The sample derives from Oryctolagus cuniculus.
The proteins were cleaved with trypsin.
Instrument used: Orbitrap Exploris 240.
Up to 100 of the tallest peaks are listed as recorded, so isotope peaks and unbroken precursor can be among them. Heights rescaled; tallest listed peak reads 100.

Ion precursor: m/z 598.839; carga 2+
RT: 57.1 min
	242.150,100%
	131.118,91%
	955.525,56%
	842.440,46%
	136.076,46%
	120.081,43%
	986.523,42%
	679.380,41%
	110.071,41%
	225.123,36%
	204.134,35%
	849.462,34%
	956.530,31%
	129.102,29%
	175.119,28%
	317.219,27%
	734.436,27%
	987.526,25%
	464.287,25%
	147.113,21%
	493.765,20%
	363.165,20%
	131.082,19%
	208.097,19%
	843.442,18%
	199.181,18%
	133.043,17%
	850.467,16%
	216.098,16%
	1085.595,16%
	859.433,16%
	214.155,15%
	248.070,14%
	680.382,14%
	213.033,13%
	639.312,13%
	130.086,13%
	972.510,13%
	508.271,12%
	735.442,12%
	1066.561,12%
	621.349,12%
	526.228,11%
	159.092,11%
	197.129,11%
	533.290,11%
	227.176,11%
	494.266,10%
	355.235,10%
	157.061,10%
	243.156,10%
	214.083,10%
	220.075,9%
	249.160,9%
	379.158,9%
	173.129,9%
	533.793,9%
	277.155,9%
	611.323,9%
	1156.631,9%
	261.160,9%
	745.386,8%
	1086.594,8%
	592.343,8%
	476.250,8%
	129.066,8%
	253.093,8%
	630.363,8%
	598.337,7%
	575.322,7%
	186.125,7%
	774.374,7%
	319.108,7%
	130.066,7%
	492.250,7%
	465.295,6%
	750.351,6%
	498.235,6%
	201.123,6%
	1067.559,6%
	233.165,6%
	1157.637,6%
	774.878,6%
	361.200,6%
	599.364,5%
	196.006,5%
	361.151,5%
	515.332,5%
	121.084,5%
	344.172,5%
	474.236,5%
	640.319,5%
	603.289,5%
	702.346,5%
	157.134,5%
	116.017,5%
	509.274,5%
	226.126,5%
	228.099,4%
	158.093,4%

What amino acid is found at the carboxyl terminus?
It is lysine (K).

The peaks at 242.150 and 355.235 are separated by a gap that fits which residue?
The match is leucine or isoleucine (L/I): gap 113.085, residue mass 113.084.

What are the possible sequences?
LQLYSQFLGK (prob. 99%)

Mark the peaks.
* 120.08 = imm F
* 121.08 = imm F isotope
* 129.10 = y1-18
* 130.09 = y1-17
* 136.08 = imm Y
* 147.11 = y1
* 186.13 = y2-18
* 204.13 = y2
* 214.16 = a2
* 225.12 = b2-17
* 226.13 = b2-17 isotope
* 242.15 = b2
* 243.16 = b2 isotope
* 317.22 = y3
* 355.24 = b3
* 363.17 = int(SQF)
* 464.29 = y4
* 465.30 = y4 isotope
* 476.25 = int(SQFL)
* 526.23 = int(YSQF)
* 533.29 = y9-18^2
* 533.79 = y9-18^2 isotope
* 575.32 = y5-17
* 592.34 = y5
* 679.38 = y6
* 680.38 = y6 isotope
* 842.44 = y7
* 843.44 = y7 isotope
* 955.53 = y8
* 956.53 = y8 isotope
* 1066.56 = y9-17
* 1067.56 = y9-17 isotope

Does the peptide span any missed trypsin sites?
Missed sites: 0.

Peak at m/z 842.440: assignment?
m/z 842.440 is identified as y7, representing the last 7 residues (YSQFLGK), charge 1+.

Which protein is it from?
Glutathione S-transferase (GSTM2, A0A5F9CW80), residues 135 to 144; number of other genes with the same peptide: 3.